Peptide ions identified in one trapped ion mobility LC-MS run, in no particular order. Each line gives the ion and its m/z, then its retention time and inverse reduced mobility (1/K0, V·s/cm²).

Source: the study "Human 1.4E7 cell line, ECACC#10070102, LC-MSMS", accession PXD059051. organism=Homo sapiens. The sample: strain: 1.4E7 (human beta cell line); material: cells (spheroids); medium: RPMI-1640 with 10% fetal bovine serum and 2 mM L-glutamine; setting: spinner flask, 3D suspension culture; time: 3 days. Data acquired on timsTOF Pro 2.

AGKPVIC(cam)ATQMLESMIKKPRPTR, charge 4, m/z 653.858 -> 1/K0 0.886, RT 33.1 min
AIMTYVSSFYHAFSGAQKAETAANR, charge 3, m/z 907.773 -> 1/K0 1.023, RT 38.6 min
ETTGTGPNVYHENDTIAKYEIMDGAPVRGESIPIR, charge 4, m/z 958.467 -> 1/K0 1.120, RT 30.9 min
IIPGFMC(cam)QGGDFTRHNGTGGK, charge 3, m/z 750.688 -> 1/K0 0.953, RT 25.4 min
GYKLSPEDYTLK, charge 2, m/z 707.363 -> 1/K0 0.983, RT 23.1 min
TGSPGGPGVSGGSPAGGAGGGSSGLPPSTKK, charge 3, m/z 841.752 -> 1/K0 1.055, RT 12.4 min
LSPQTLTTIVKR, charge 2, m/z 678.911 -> 1/K0 0.988, RT 26.8 min
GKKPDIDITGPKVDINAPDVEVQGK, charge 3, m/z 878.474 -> 1/K0 0.973, RT 25.8 min
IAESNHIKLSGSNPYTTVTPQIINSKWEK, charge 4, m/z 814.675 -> 1/K0 1.056, RT 29.1 min
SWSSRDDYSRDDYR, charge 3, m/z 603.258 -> 1/K0 0.828, RT 11.4 min
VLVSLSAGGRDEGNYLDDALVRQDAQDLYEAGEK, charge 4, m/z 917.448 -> 1/K0 1.067, RT 35.9 min
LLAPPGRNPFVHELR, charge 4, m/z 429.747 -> 1/K0 0.794, RT 25.9 min
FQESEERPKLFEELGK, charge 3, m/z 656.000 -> 1/K0 0.898, RT 25.7 min
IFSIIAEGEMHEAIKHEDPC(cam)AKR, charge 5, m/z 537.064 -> 1/K0 0.819, RT 27.3 min
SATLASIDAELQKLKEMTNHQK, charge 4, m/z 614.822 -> 1/K0 0.815, RT 37.1 min
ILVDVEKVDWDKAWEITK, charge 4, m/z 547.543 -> 1/K0 0.853, RT 36.4 min
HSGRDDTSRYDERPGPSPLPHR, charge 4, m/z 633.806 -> 1/K0 0.877, RT 9.4 min
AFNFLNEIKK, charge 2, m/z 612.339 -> 1/K0 0.931, RT 31.8 min
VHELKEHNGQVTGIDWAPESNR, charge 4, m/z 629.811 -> 1/K0 0.881, RT 18.9 min
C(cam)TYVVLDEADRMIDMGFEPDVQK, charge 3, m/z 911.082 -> 1/K0 1.085, RT 41.2 min
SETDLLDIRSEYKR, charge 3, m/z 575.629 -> 1/K0 0.842, RT 23.3 min
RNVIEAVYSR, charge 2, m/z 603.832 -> 1/K0 0.912, RT 18.7 min
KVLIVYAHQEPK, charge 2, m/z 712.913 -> 1/K0 1.030, RT 12.9 min
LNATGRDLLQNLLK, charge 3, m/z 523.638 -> 1/K0 0.772, RT 36.4 min
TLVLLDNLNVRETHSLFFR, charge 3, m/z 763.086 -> 1/K0 0.949, RT 38.9 min
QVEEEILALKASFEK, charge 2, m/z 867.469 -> 1/K0 1.120, RT 36.2 min
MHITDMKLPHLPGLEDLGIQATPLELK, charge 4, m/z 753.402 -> 1/K0 0.995, RT 41.3 min
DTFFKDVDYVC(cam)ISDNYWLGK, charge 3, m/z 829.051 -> 1/K0 1.012, RT 41.2 min
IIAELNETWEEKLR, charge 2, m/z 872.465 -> 1/K0 1.129, RT 31.9 min
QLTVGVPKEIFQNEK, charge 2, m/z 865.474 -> 1/K0 1.154, RT 29.5 min
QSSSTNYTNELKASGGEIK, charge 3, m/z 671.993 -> 1/K0 0.901, RT 17.7 min
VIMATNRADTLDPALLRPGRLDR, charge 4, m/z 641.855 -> 1/K0 0.902, RT 28.7 min
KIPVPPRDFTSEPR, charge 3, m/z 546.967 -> 1/K0 0.806, RT 18.2 min
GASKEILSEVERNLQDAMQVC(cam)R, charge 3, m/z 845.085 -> 1/K0 0.942, RT 39.5 min
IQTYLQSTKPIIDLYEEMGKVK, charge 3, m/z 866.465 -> 1/K0 1.093, RT 39.3 min
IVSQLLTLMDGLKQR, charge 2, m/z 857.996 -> 1/K0 1.163, RT 41.3 min
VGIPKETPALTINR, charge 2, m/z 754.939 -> 1/K0 1.024, RT 23.5 min
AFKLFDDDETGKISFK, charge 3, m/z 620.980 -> 1/K0 0.884, RT 31.7 min